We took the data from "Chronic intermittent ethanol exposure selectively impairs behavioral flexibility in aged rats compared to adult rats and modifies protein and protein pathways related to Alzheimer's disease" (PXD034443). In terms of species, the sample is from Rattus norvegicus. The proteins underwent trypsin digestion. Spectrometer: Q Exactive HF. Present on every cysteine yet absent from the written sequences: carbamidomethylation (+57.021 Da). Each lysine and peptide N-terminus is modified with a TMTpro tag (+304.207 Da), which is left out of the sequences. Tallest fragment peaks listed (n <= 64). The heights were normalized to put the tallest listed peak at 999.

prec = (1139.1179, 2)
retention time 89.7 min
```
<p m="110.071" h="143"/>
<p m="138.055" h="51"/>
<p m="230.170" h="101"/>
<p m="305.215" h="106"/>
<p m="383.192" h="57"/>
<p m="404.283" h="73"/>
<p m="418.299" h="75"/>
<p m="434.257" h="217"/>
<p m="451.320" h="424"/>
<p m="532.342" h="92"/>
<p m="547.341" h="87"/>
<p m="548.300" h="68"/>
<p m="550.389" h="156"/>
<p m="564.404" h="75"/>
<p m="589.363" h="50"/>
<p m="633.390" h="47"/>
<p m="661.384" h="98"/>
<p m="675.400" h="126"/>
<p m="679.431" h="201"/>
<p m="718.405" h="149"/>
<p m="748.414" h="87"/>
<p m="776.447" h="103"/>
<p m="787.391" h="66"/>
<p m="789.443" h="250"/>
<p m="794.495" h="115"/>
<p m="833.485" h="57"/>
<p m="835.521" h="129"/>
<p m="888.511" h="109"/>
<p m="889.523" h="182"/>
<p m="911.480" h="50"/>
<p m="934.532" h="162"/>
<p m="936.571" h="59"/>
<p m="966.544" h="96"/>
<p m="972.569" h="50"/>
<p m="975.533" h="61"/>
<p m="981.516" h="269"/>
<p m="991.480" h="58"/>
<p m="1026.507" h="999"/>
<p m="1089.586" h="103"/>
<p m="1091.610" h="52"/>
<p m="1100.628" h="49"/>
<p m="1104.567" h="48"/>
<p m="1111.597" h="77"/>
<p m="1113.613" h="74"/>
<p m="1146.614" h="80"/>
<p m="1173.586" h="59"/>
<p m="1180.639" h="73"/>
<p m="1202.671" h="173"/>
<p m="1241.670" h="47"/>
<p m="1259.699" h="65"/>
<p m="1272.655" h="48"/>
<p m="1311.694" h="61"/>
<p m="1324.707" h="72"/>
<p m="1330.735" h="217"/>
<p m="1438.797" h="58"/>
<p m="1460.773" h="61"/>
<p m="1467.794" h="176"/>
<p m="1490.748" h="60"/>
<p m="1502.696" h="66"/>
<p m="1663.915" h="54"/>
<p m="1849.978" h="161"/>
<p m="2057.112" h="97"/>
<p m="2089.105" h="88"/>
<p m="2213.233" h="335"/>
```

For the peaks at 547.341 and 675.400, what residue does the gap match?
Gap of 128.059 observed, consistent with residue mass 128.059 for glutamine (Q).

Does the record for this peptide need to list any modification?
Yes. The peptide carries the following: oxidation on M6.

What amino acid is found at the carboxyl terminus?
That is lysine (K).

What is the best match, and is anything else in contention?
  EIQTLM[Oxidation]QFGDTEIK 99%

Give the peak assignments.
451.32 y1, 434.26 b1, 675.40 b3, 794.50 y4, 305.22 cleaved tag, 776.45 b4, 966.54 y6, 547.34 b2, 1146.61 b7-H2O, 564.40 y2, 1113.61 y7, 1324.71 y9-CH4SO, 548.30 y7-H2O(2+), 1311.69 b8, 972.57 b6-CH4SO, 1100.63 b7-CH4SO, 1241.67 y8

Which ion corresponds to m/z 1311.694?
Identity of m/z 1311.694: b8 - the first 8 residues (EIQTLMQF), charge 1+.

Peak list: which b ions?
b1, b2, b3, b4 and b8.

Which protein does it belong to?
Heat shock 70 kDa protein 12A (Hspa12a, A0A8I6A691), residues 657 to 670.